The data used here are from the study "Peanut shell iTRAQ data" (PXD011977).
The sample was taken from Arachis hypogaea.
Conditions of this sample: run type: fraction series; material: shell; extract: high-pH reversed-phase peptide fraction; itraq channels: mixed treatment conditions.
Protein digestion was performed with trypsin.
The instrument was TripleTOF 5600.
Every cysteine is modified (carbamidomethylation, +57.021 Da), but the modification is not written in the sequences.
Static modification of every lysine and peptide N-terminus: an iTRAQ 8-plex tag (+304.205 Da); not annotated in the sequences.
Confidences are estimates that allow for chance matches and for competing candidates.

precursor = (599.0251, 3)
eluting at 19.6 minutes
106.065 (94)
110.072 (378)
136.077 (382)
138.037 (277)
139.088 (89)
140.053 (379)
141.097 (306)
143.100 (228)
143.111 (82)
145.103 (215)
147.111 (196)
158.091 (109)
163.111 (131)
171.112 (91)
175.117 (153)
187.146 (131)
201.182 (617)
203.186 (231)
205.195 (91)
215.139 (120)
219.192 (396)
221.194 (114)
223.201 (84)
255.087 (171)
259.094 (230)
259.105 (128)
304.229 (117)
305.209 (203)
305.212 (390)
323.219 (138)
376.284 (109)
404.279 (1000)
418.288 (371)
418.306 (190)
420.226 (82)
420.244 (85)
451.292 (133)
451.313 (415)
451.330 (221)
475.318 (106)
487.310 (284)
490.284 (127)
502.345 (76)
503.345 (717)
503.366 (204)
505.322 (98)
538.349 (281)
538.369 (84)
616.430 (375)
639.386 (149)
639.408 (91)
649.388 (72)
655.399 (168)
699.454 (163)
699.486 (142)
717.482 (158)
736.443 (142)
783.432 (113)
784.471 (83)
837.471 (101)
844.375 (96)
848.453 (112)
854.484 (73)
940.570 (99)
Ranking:
- VVLTIDNPTSK - very high
Theoretical neutral mass: 1794.0712 Da
Precursor mass error: -9.9 ppm
Matched intensity: 28%
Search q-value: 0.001
Species: Arachis hypogaea
Measured neutral mass: 1794.053 Da
Specificity: one end was not made by the enzyme
Fragment ions:
106.065 (94) (none)
110.072 (378) (none)
136.077 (382) (none)
138.037 (277) (none)
139.088 (89) (none)
140.053 (379) (none)
141.097 (306) (none)
143.100 (228) (none)
143.111 (82) (none)
145.103 (215) (none)
147.111 (196) (none)
158.091 (109) (none)
163.111 (131) (none)
171.112 (91) (none)
175.117 (153) (none)
187.146 (131) (none)
201.182 (617) (none)
203.186 (231) (none)
205.195 (91) (none)
215.139 (120) (none)
219.192 (396) (none)
221.194 (114) (none)
223.201 (84) (none)
255.087 (171) (none)
259.094 (230) (none)
259.105 (128) (none)
304.229 (117) (none)
305.209 (203) (none)
305.212 (390) (whole tag)
323.219 (138) (none)
376.284 (109) (a1)
404.279 (1000) (b1)
418.288 (371) (none)
418.306 (190) (none)
420.226 (82) (none)
420.244 (85) (none)
451.292 (133) (none)
451.313 (415) (y1)
451.330 (221) (none)
475.318 (106) (none)
487.310 (284) (none)
490.284 (127) (none)
502.345 (76) (none)
503.345 (717) (b2)
503.366 (204) (none)
505.322 (98) (none)
538.349 (281) (y2)
538.369 (84) (none)
616.430 (375) (b3)
639.386 (149) (none)
639.408 (91) (y3)
649.388 (72) (none)
655.399 (168) (none)
699.454 (163) (none)
699.486 (142) (none)
717.482 (158) (b4)
736.443 (142) (y4)
783.432 (113) (none)
784.471 (83) (none)
837.471 (101) (none)
844.375 (96) (none)
848.453 (112) (none)
854.484 (73) (none)
940.570 (99) (none)